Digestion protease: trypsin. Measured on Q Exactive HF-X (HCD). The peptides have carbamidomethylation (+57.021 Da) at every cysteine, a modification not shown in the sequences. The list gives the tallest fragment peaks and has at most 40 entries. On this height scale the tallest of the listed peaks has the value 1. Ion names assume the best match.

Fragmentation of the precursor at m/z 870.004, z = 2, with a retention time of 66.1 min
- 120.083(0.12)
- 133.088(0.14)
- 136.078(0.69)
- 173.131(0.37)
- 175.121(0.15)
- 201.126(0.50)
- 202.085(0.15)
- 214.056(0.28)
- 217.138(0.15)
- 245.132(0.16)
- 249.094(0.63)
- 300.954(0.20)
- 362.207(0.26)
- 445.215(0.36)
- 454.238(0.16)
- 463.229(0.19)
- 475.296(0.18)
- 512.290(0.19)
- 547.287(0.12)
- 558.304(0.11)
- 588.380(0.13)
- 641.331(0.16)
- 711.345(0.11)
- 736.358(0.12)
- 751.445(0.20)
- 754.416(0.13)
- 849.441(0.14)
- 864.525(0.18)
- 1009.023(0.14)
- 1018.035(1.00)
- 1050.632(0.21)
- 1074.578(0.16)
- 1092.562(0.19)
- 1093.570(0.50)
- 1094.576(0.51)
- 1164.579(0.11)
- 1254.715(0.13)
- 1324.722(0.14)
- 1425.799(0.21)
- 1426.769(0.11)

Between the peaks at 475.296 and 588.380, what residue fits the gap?
The gap equals 113.084 and corresponds to leucine or isoleucine (L/I), which has a residue mass of 113.084.

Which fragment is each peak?
imm. Y 136.078, b2 201.126, a2 173.131, y3 362.207, y9 1050.632, y13 1425.799, y6 751.445, y7 864.525, y4 475.296, y5 588.380, y11 1254.715, imm. F 120.083

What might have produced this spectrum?
SIIGNGFSVIYLISQK - very high, 99%